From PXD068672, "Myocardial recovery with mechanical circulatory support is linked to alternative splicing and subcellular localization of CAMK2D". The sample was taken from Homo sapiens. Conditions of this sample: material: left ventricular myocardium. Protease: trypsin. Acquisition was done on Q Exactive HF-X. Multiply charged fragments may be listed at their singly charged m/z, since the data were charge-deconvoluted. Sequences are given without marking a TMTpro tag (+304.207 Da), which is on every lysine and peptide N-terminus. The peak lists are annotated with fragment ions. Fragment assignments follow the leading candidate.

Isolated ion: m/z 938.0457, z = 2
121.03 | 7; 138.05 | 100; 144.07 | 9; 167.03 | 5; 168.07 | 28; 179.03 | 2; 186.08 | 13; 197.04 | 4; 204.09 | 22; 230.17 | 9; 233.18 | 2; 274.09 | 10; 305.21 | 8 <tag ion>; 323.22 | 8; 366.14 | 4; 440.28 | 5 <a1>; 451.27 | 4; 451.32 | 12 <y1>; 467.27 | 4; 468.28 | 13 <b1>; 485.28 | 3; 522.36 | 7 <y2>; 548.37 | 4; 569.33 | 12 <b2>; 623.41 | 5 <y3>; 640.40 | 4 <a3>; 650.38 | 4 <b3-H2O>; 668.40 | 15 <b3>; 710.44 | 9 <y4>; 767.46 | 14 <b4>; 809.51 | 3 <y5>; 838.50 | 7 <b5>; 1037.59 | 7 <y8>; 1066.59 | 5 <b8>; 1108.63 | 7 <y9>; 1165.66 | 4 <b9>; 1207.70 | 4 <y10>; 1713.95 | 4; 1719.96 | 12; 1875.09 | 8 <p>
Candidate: YTVVAGGNVSTAK
Confidence in the match: almost certain
Modified residues: only the fixed ones | Chemical formula: C71[13C]14H141N17[15N]4O25 | Monoisotopic mass: 1874.0759 Da | Error: +0.5 ppm | Explained intensity: 37% | Bond coverage: 10 of 12 | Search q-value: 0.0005 | From protein: Titin (TTN, Q8WZ42) | Species: Homo sapiens | Neutral mass: 1874.077 Da | Stretches of unproven order: G6-N8